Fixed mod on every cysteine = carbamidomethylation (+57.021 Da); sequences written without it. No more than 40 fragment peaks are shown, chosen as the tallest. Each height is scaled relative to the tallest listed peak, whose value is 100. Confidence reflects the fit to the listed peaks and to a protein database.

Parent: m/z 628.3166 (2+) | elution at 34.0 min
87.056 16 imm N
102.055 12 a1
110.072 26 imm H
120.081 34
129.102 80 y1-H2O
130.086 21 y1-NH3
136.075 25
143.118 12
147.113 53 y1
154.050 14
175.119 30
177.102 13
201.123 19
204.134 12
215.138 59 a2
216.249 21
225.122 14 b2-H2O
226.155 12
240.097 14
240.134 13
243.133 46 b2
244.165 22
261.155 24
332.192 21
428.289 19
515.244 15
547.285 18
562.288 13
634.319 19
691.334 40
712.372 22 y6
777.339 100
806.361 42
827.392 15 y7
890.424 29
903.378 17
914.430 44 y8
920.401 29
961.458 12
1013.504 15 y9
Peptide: ELVSDANQH[Oxidation]VK
How sure: 0.70
Other candidates: none of these 0.30

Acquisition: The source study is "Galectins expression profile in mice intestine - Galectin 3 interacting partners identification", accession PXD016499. Taxon: Mus musculus. The sample: strain: C57BL/6; material: jejunum enterocytes. Digest: trypsin. Fragmentation was done with HCD.